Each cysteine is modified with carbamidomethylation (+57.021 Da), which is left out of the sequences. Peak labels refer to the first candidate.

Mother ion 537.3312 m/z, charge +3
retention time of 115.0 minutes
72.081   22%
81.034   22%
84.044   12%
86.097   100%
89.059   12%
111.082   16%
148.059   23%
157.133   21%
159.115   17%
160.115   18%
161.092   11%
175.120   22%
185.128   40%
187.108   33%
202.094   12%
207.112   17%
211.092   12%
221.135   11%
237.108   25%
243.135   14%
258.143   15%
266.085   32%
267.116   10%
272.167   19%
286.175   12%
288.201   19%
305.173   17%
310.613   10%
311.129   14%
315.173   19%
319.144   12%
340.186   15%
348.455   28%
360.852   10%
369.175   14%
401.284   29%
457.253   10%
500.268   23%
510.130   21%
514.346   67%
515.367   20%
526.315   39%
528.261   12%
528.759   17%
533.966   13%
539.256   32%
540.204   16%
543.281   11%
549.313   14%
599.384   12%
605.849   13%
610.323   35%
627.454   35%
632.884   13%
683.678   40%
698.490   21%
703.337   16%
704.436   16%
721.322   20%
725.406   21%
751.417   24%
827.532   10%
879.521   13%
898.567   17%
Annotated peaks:
m/z 175.120: y1
m/z 288.201: y2
m/z 401.284: y3
m/z 627.454: y5
m/z 698.490: y6
m/z 827.532: y7
m/z 898.567: y8
m/z 187.108: b2
m/z 258.143: b3
m/z 500.268: b5
m/z 369.175: b4-H2O
m/z 159.115: a2
m/z 72.081: V immonium
m/z 84.044: E-H2O immonium
m/z 86.097: L/I immonium
Sequence: SVAELVLAEAILLLR (prob. 99%)
Mods: none; Chemical formula: C74H132N18O21; Mass error: -6.0 ppm; Intensity explained: 29%; Bonds covered: 10 of 14; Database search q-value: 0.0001; Protein: D-3-phosphoglycerate dehydrogenase (serA, A0A7L9GJQ3); Observed mass: 1608.972 Da

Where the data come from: The sample was sourced from Pseudomonas taiwanensis. Cells sampled at OD600 0.5, 2.5 and after glucose depletion; proteins extracted from biomass and prepared for shotgun proteomics by a published protocol; LC-MS on an Agilent 6550 iFunnel Q-TOF. Conditions of this sample: strain: VLB120; material: cells. Peptides were produced with trypsin as the protease. Acquired on 6550 iFunnel Q-TOF LC/MS.